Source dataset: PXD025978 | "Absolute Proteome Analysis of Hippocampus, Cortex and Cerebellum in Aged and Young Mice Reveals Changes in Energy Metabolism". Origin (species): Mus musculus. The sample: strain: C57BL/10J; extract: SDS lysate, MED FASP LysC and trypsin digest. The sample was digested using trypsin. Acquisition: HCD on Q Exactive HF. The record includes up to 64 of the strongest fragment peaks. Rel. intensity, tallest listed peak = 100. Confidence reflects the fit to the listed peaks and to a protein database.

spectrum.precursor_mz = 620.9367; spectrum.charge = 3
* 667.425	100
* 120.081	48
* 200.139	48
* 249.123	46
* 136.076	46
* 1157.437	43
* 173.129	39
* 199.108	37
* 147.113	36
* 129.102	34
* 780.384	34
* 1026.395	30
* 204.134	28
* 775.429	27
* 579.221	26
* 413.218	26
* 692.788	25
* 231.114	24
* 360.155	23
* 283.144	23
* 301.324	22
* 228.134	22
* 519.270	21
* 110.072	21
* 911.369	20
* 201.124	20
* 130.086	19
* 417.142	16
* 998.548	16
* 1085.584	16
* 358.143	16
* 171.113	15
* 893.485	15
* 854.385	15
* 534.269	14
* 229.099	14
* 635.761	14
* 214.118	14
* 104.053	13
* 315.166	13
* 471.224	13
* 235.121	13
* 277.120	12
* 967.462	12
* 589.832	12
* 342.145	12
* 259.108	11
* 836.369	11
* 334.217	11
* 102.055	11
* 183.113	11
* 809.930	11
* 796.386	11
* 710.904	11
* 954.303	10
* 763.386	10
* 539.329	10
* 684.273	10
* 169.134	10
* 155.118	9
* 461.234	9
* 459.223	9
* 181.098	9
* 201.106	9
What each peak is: 147.113 (y1); 204.134 (y2); 911.369 (y8); 1026.395 (y9); 1157.437 (y10); 579.221 (y10 2+); 635.761 (y11 2+); 692.788 (y12 2+); 277.120 (b2); 129.102 (y1-H2O); 130.086 (y1-NH3); 684.273 (y12-NH3 2+); 259.108 (b2-H2O); 360.155 (b3-H2O); 459.223 (b4-H2O); 102.055 (a1); 249.123 (a2); 315.166 (internal TVN); 104.053 (imm M); 120.081 (imm F)
Best match: EFTVNIMDTCERCDGK, confident, 99%
Modified residues: none
Formula: C75H121N21O28S3
Theoretical neutral mass: 1859.7852 Da
Precursor error: +1.6 ppm
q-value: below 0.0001
Source protein: DnaJ homolog subfamily A member 3, mitochondrial (Dnaja3, Q99M87)
Protein positions: 227-242
Organism: Mus musculus
Neutral mass: 1859.788 Da